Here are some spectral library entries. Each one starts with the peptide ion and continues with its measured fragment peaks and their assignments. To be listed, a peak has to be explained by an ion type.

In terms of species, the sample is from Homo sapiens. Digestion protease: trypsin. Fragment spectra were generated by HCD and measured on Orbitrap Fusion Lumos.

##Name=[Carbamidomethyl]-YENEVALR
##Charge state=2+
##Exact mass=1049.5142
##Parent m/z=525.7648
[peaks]
84.044 = 3 E-H2O immonium; 86.096 = 8 L/I immonium; 102.055 = 3 E immonium; 136.076 = 22 Y immonium; 158.093 = 2 y1-NH3; 175.119 = 13 y1; 193.097 = 100 a1; 244.093 = 3 int(EN);
271.177 = 2 y2-NH3; 288.204 = 3 y2; 294.182 = 2 y5 2+; 322.140 = 23 a2; 342.215 = 3 y3-NH3; 343.162 = 3 int(NEV); 350.136 = 7 b2; 359.241 = 12 y3;
373.135 = 2 int(ENE); 414.200 = 2 int(NEVA); 458.309 = 15 y4; 464.179 = 2 b3; 569.340 = 2 y5-H2O; 587.352 = 11 y5; 593.221 = 2 b4; 683.384 = 2 y6-H2O;
684.369 = 8 y6-NH3; 701.395 = 66 y6; 812.427 = 8 y7-H2O; 813.417 = 7 y7-NH3; 830.436 = 36 y7
$$$$
Conf.: 85%